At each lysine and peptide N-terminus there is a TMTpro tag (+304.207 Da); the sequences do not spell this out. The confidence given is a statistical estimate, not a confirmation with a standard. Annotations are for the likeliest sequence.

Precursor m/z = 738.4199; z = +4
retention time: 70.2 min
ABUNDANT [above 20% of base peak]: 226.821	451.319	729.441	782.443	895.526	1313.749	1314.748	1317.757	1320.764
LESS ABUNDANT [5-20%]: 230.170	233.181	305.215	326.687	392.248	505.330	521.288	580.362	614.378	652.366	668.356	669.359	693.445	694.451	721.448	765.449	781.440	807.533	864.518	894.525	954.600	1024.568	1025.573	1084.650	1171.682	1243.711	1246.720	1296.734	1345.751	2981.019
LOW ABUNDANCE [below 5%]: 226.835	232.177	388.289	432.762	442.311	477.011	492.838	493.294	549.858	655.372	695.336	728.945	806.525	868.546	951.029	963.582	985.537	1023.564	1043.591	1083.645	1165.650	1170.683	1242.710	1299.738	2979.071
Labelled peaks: 305.215: intact tag, 442.311: y2 2+, 451.319: y1, 492.838: y3 2+, 505.330: b2, 549.858: y4 2+, 614.378: y5 2+, 652.366: b3, 721.448: y7 2+, 765.449: b4, 864.518: b5, 951.029: y11 2+, 963.582: b6, 985.537: y12-H2O 2+, 1165.650: b8
Peptide candidates:
#1 TVM[Oxidation]IVVSDSQETIENTKK | 0.90
Modified residues: oxidation on M3
Molecular formula: C109[13C]21H223N25[15N]6O42S
Monoisotopic mass: 2949.6514 Da
Bonds covered: 13 of 17
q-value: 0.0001
Protein's organism: Bdellovibrio bacteriovorus
Likely co-fragmented peptide: SEFLIEK [z=2] - 521.288: b2, 580.362: y2, 668.356: b3, 693.445: y3, 781.440: b4, 806.525: y4, 894.525: b5, 1023.564: b6

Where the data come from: The sample derives from Bdellovibrio bacteriovorus HD100. Sample conditions: strain: HD100 and K-12 MG1655; material: cell pellet; genotype: wild type; medium: Ca/HEPES buffer. Protein digestion was performed with trypsin. Acquired on Orbitrap Fusion Lumos.